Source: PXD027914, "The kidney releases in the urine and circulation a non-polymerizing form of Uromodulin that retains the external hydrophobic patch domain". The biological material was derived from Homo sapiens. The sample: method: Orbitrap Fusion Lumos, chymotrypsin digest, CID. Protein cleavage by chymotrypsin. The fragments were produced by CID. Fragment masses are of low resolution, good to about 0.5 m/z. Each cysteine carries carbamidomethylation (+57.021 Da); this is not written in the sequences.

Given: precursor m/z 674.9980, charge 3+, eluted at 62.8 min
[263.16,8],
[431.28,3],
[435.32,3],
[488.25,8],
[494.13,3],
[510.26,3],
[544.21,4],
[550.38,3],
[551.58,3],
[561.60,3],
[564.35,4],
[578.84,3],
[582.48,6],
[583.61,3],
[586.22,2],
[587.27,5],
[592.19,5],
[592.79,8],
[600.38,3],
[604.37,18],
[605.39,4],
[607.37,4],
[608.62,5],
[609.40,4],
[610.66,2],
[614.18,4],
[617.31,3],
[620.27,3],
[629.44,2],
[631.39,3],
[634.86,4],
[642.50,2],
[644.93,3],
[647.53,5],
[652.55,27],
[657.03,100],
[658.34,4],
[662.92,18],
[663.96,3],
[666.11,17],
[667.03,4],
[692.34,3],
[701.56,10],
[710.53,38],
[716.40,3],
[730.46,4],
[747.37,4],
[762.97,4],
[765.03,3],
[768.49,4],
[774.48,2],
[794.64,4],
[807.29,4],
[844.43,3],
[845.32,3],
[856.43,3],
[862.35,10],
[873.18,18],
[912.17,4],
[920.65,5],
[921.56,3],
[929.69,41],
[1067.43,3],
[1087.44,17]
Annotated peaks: y3 at 435.32; y4 at 564.35; y5 at 692.34; y6 at 807.29; y12²⁺ at 710.53; y13²⁺ at 774.48; b5 at 604.37; b12²⁺ at 666.11; b13²⁺ at 730.46; b15²⁺ at 873.18; b16²⁺ at 929.69; b6 or y12-H2O²⁺ at 701.56; b5 isotope at 605.39
Candidate sequences:
1. KIAYQPPSEDSDQERLF: 0.99
Modifications: none
Formula: C89H135N23O31
Explained intensity: 33%
Bond coverage: 8 of 16
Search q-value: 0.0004
Source protein: FRAS1-related extracellular matrix protein 2 (FREM2, Q5SZK8)
Protein's organism: Homo sapiens
Residues whose order the peaks leave open: K1-Y4, P6-S11